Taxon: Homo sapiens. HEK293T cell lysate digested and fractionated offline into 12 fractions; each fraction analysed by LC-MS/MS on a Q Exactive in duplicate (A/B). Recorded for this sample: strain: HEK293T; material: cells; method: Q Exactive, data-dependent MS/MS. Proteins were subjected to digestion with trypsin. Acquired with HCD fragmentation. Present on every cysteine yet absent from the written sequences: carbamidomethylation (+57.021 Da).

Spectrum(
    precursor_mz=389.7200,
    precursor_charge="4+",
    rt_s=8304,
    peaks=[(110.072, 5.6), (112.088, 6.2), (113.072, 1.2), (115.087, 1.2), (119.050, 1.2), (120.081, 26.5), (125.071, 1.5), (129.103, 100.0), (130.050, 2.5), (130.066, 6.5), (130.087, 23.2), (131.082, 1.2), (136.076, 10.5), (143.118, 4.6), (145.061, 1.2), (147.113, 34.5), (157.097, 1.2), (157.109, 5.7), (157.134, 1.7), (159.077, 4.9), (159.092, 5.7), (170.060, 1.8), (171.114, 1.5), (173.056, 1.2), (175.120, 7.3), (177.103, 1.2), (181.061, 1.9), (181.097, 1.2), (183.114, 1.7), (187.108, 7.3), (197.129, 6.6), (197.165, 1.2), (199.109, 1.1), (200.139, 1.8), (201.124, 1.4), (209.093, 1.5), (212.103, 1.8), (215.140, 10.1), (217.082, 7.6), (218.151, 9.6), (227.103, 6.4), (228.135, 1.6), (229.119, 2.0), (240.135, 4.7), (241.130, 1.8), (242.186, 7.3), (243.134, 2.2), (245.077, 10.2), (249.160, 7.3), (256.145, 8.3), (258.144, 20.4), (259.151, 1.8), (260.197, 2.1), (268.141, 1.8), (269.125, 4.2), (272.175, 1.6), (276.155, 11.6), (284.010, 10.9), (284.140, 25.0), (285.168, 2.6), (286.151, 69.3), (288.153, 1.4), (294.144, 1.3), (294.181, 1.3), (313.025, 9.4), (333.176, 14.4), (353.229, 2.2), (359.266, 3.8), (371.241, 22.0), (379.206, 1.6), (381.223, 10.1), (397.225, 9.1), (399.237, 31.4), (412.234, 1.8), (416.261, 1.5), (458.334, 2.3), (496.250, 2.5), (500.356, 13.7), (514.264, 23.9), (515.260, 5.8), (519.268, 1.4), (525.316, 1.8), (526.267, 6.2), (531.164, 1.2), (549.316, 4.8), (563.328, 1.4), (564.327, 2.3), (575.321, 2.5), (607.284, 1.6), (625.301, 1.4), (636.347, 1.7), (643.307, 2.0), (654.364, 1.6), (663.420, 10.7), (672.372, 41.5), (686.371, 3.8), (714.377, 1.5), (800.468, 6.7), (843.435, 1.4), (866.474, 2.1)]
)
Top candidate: RELDELKPWIEK
How sure: near certain, 99%
Not ruled out: n/a
Modified residues: none; Monoisotopic mass: 1554.8406 Da; Precursor error: +6.6 ppm; Cleavages seen: 9 of 11; From protein: U4/U6 small nuclear ribonucleoprotein Prp3 (PRPF3, O43395); Protein's organism: Homo sapiens; Residues whose order the peaks leave open: R1-E2, W9-I10
Explained peaks: 129.103 = y1-H2O, 286.151 = b2, 672.372 = y5, 147.113 = y1, 399.237 = b3, 284.140 = int(PW), 514.264 = b4, 130.087 = y1-NH3, 371.241 = a3, 258.144 = y2-H2O, 276.155 = y2, 245.077 = int(DE), 215.140 = int(EL-CO), 381.223 = b3-H2O, 397.225 = int(PWI), 256.145 = int(PW-CO), 217.082 = int(DE-CO), 242.186 = int(LK), 800.468 = y6, 112.088 = immonium R-NH3, 526.267 = int(PWIE), 159.092 = immonium W, 269.125 = b2-NH3, 575.321 = y4, 496.250 = b4-H2O, 243.134 = int(EL), 866.474 = b7-H2O, 643.307 = b5, 229.119 = int(LD), 412.234 = int(KPW), 268.141 = b2-H2O, 525.316 = int(LKPW), 654.364 = y5-H2O, 201.124 = int(LD-CO), 625.301 = b5-H2O